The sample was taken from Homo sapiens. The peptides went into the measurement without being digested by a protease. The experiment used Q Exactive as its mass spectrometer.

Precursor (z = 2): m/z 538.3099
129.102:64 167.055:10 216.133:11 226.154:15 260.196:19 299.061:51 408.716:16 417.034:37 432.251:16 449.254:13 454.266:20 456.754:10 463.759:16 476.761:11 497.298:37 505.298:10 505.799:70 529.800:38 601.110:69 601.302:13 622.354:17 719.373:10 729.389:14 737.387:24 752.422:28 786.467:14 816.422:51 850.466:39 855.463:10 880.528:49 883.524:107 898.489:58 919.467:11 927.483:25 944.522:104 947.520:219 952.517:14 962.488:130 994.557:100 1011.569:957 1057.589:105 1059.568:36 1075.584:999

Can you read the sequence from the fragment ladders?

Converting the precursor at m/z 538.3099 (2+) to neutral mass gives 1074.605 Da.

y series, read from the C-terminus, starting from water plus a proton (19.018):
y2 260.196: +241.178 = a gap that may be K + L/I (this step gives no order)
y ion 622.354: +362.158 = an open gap
y ion 737.387: +115.033 = D
y ion 850.466: +113.079 = L/I
y ion 947.520: +97.054 = P
Spacing between the final y ion and MH+: 128.09 = K

In the b series, reading runs from the N-terminus and begins at a proton (1.007):
b2 226.154: +225.147 = a gap that may be K + P (this step gives no order)
b4 454.266: +228.112 = a gap that may be D + L/I, or E + V, or M + P (this step gives no order)
b5 601.302: +147.036 = M(+15.99)
b6 729.389: +128.087 = K
b7 816.422: +87.033 = S
b8 944.522: +128.100 = K
Delta mass, final b ion to full peptide (MH+ minus water): 113.08 = L/I

Result: KPLDM[Oxidation]KSKL, 1074.611 Da (calculated). Caveat: nothing in these steps tells L from I.

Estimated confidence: confident, 99%
Fragment annotation: b2 (226.154); y2 (260.196); b7++ (408.716); b4 (454.266); b8-H2O++ (463.759); p-NH3++ (529.800); b5 (601.302); y5 (622.354); y6-H2O (719.373); b6 (729.389); y6 (737.387); y7-CH4SO (786.467); b7 (816.422); y7 (850.466); b8-CH4SO (880.528); y8-CH4SO (883.524); b8-NH3 (927.483); b8 (944.522); y8 (947.520)